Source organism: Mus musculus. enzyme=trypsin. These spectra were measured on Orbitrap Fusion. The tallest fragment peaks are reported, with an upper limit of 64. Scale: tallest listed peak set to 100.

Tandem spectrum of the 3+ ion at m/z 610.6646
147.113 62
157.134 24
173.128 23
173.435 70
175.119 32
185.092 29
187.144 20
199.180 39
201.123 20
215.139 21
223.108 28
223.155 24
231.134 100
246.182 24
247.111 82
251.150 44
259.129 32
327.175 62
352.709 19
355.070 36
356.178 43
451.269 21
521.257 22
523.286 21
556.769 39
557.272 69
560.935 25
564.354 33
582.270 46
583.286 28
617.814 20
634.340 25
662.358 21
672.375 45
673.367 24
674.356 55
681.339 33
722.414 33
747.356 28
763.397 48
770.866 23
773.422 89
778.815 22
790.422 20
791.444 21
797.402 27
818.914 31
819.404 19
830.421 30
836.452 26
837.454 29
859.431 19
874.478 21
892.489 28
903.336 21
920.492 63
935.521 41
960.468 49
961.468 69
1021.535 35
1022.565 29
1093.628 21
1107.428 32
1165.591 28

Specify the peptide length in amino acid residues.
It has 16 residues.

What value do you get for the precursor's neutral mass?
The calculation (m/z − 1.00728) × 3 returns 1828.972 Da.

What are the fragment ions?
147.11 [y1+ +K], 672.38 [y5+], 773.42 [y6+ +T], 920.49 [y7+ +F], 1021.54 [y8+ +T], 1165.59 [y10+ +GS], 790.42 [y14++], 251.15 [b2+ +HL], 451.27 [b4+ +VT], 564.35 [b5+ +L], 722.41 [b7+ +TG], 352.71 [b7-H2O++], 791.44 [b8-H2O+], 892.49 [b9-H2O+], 223.16 [a2+], 673.37 [y5+ isotope]

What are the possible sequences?
HLVTLTGSTFTFSYKK
Estimated probability: 99%
Alternatives: none

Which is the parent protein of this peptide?
3 beta-hydroxysteroid dehydrogenase/Delta 5-->4-isomerase type 6 (Hsd3b6, O35469), residues 318 to 333.